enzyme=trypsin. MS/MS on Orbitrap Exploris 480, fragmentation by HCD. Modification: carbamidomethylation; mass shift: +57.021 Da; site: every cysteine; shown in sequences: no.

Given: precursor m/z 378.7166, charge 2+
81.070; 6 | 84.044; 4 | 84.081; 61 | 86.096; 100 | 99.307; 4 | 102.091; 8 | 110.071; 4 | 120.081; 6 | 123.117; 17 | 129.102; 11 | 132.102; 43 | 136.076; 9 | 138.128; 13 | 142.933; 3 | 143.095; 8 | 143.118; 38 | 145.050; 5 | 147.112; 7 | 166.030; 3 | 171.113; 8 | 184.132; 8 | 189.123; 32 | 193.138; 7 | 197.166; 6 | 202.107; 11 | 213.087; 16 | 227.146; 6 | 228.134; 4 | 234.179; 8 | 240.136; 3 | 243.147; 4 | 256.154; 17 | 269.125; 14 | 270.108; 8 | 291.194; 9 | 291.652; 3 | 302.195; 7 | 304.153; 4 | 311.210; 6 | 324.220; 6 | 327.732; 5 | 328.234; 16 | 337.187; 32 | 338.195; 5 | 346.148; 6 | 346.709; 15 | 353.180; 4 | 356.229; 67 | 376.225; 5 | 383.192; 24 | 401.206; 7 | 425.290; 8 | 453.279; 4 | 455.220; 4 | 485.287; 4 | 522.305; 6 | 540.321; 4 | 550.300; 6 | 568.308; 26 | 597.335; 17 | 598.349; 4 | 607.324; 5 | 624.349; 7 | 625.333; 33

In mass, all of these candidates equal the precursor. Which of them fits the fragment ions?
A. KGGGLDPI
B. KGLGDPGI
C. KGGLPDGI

C

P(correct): 85%
Alternative assignments: KGGLPDGL (10%)
Explained peaks, taking the likeliest candidate: y(1)+ at 132.102, y(2)+ at 189.123, y(3)+ at 304.153, y(4)+ at 401.206, b(3)+ at 243.147, b(4)+ at 356.229, b(5)+ at 453.279, b(5)++ at 227.146, b(6)+ at 568.308, b(7)+ at 625.333, y(2)-H2O+ at 171.113, y(4)-H2O+ at 383.192, b(6)-H2O+ at 550.300, b(7)-H2O+ at 607.324, a(4)+ at 328.234, a(5)+ at 425.290, a(7)+ at 597.335, int. PD at 213.087, int. GGL at 228.134, int. PDG at 270.108, imm. K-NH3 at 84.081, imm. L/I at 86.096